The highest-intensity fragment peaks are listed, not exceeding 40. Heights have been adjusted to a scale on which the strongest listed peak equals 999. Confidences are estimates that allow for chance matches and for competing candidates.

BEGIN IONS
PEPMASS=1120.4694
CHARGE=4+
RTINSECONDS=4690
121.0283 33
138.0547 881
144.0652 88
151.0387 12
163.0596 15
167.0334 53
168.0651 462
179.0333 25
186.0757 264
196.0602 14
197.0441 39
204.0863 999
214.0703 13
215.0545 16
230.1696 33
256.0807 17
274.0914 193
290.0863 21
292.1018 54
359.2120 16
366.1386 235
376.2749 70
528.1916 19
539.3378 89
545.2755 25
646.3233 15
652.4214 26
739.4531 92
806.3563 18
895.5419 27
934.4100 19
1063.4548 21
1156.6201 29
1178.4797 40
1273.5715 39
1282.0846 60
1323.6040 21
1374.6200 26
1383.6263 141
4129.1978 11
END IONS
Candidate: [TMT6plex]-EGETC[Carbamidomethyl]GAEDN[Glycan:HexNAc4Hex5NeuAc1]DTC[Carbamidomethyl]GVSLYK[TMT6plex] via the M+2 peak
Match confidence: fairly confident
Formula: C172[13C]8H288N30[15N]2O94S2 | Intensity explained: 92% | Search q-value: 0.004 | From protein: Fibulin-2 (Fbln2, P37889) | Position in protein: 488-506 | Protein's organism: Mus musculus
Fragment matches: y1 = 376.2749, y2 = 539.3378, y3 = 652.4214, y4 = 739.4531, y6 = 895.5419, y8 = 1156.6201, b1 = 359.2120, b3 = 545.2755, b4 = 646.3233, b5 = 806.3563, b7 = 934.4100, b8 = 1063.4548, b9 = 1178.4797, ox HexNAc fragment = 138.0547, ox HexNAc fragment = 144.0652, ox HexNAc-2H2O = 168.0651, ox HexNAc-H2O = 186.0757, ox HexNAc = 204.0863, ox NeuAc-H2O = 274.0914, ox NeuAc = 292.1018, ox HexHexNAc = 366.1386, ox Hex2HexNAc = 528.1916, Y0²⁺ = 1282.0846, Y1²⁺ = 1383.6263, intact tag = 230.1696

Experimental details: The sample derives from Mus musculus. Sample conditions: material: primary lung fibroblasts; tmt channels: control, hypoosmotic, hyperosmotic, low temperature, high temperature (duplicates) mixed in one run. Peptides were produced with trypsin as the protease. Fragmentation: HCD; instrument: Q Exactive.